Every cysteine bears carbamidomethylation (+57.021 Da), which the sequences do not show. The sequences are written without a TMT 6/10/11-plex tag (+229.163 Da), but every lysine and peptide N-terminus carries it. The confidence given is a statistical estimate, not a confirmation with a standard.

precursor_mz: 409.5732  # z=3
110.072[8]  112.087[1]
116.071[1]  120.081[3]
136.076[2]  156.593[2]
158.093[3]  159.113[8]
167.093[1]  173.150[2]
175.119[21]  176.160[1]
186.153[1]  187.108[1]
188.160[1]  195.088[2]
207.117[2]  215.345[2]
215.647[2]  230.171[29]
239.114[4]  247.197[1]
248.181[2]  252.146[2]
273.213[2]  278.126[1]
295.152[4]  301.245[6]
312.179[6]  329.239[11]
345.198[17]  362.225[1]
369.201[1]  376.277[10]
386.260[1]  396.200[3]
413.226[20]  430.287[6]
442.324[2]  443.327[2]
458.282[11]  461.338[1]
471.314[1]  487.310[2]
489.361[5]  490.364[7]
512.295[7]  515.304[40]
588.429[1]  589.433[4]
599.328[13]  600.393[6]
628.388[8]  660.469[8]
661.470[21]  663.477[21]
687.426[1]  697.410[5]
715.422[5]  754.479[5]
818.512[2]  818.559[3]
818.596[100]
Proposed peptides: {"DIGLSVTHR": "99%"}
PTMs: only the fixed ones; Chemical formula: C50[13C]4H92N15[15N]O16; Calculated monoisotopic mass: 1225.6982 Da; Mass error: -0.3 ppm; Share of listed intensity explained: 46%; Protein match: Kinase suppressor of Ras 1 (KSR1, Q8IVT5); Location: 341-349; Protein's organism: Homo sapiens; Residues whose order the peaks leave open: none
Fragment assignments:
110.072[8][H immonium]  112.087[1][R-NH3 immonium]
116.071[1][n/a]  120.081[3][n/a]
136.076[2][n/a]  156.593[2][y2++]
158.093[3][y1-NH3]  159.113[8][n/a]
167.093[1][n/a]  173.150[2][n/a]
175.119[21][y1]  176.160[1][n/a]
186.153[1][n/a]  187.108[1][n/a]
188.160[1][n/a]  195.088[2][n/a]
207.117[2][y3++]  215.345[2][n/a]
215.647[2][n/a]  230.171[29][intact tag]
239.114[4][n/a]  247.197[1][n/a]
248.181[2][n/a]  252.146[2][n/a]
273.213[2][n/a]  278.126[1][n/a]
295.152[4][y2-NH3]  301.245[6][n/a]
312.179[6][y2]  329.239[11][n/a]
345.198[17][b1]  362.225[1][n/a]
369.201[1][n/a]  376.277[10][n/a]
386.260[1][n/a]  396.200[3][y3-NH3]
413.226[20][y3]  430.287[6][a2]
442.324[2][n/a]  443.327[2][n/a]
458.282[11][b2]  461.338[1][n/a]
471.314[1][n/a]  487.310[2][a3]
489.361[5][n/a]  490.364[7][n/a]
512.295[7][y4]  515.304[40][b3]
588.429[1][n/a]  589.433[4][n/a]
599.328[13][y5]  600.393[6][a4]
628.388[8][b4]  660.469[8][n/a]
661.470[21][n/a]  663.477[21][n/a]
687.426[1][a5]  697.410[5][b5-H2O]
715.422[5][b5]  754.479[5][n/a]
818.512[2][n/a]  818.559[3][n/a]
818.596[100][n/a]

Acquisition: Derived from Homo sapiens. Conditions of this sample: strain: iPSC line with NKX2-1 GFP and SFTPC tdTomato reporters; material: iPSC-derived alveolar epithelial type 2 cells; genotype: doxycycline-inducible KRAS G12D in AAVS1; extract: whole proteome; tmt mix: doxycycline vs vehicle. The proteins had been digested by trypsin. MS used: Q Exactive HF-X. Peaks come from MaxQuant's processed lists, in which most multiply charged fragments are given as 1+.